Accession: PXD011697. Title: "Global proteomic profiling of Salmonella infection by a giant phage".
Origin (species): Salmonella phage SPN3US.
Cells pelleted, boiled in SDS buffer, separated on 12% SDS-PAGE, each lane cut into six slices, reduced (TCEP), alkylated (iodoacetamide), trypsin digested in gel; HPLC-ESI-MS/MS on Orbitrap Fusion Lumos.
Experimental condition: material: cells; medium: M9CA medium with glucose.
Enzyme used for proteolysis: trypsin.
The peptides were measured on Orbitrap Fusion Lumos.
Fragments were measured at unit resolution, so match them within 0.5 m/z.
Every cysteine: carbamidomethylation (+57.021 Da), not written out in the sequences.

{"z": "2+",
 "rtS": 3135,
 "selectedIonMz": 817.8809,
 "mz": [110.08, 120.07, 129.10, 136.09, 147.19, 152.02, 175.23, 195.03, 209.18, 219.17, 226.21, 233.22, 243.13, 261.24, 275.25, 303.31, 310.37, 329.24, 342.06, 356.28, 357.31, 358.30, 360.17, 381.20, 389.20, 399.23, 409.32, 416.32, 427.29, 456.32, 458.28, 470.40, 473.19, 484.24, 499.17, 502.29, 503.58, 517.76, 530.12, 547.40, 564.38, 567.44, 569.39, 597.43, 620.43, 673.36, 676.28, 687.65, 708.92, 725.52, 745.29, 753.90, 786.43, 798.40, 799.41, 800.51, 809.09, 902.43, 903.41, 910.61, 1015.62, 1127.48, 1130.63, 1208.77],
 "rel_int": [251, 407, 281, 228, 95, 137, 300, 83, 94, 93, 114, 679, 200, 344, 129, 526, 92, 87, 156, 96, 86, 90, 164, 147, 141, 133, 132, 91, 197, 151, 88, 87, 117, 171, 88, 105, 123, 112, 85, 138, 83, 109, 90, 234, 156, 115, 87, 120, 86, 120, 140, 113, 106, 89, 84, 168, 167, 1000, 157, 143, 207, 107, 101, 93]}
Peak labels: 175.23 -> y1 +R, 303.31 -> y2 +K, 547.40 -> y4 +ED, 676.28 -> y5 +E, 902.43 -> y7 +PE, 1015.62 -> y8 +L, 1130.63 -> y9 +D, 261.24 -> b2 +FL, 620.43 -> b5 +EDD, 233.22 -> a2, 809.09 -> precursor-H2O++, 903.41 -> y7 iso1
Putative peptide: FLEDDLPEEEDKR, almost certain, 99%
Modifications: none
Chemical formula: C70H107N17O28
Matched intensity: 36%
Source protein: Putative helicase (SPN3US_0073, G5DEG6)
Order not shown by the fragments: F1-L2, E3-D4, P7-E8, E10-D11